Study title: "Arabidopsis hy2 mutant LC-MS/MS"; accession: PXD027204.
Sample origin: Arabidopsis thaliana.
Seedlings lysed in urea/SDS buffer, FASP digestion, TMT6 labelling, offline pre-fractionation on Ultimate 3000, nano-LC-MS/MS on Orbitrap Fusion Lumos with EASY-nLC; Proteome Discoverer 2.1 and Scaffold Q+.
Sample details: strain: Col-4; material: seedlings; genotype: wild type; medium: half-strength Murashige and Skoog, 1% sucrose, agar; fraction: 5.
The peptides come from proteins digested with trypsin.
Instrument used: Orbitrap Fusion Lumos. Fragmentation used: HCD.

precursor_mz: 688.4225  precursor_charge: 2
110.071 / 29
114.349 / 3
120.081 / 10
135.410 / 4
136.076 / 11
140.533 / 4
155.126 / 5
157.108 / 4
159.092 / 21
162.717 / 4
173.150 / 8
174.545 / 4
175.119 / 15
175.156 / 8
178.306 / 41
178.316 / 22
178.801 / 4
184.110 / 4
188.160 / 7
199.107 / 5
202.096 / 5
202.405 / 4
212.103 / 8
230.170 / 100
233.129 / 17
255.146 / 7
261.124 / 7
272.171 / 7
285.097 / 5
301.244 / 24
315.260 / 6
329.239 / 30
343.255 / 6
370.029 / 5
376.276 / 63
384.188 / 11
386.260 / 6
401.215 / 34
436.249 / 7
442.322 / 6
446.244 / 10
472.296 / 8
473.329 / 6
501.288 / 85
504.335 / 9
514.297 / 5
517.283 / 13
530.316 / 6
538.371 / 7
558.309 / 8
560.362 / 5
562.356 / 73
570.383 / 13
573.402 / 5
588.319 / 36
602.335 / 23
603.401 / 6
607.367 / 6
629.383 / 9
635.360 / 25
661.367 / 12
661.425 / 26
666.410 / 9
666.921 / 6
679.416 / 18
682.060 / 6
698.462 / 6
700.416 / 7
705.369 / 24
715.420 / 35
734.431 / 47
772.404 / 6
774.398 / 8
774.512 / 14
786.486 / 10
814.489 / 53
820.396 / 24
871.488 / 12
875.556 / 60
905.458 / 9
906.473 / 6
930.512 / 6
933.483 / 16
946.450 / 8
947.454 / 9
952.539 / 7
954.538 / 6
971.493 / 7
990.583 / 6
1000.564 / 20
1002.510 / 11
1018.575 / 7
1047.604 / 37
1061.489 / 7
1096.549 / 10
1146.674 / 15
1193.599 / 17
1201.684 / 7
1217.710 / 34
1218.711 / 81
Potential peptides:
1. (+229.16)-VGDTLVWK(+229.16) (99%)
Modifications: a TMT 6/10/11-plex tag on the N-terminus and a TMT 6/10/11-plex tag on K8
Calculated monoisotopic mass: 1374.8277 Da
Explained intensity: 42%
Backbone bonds with an ion: 7 of 7
Species: Arabidopsis thaliana
Precursor neutral mass: 1374.830 Da
Order not fixed by the main ion series: none
Interpreted peaks:
imm. W 159.092
tag ion 230.170
a1 301.244
b1 329.239
y1 376.276
b2 386.260
b3 501.288
y2 562.356
b4 602.335
y3 661.425
precursor-H2O^2 679.416
b5 715.420
y4 774.512
b6 814.489
y5 875.556
y6 990.583
b7 1000.564
y7 1047.604
Probable second peptide in the scan: (+229.16)-DTAAWGDNPNEFIPER [z=3] - y1 175.119, y3 401.215, b2 446.244, y4 514.297, b3 517.283, b4 588.319, y5 661.367, b5 774.398, b7 946.450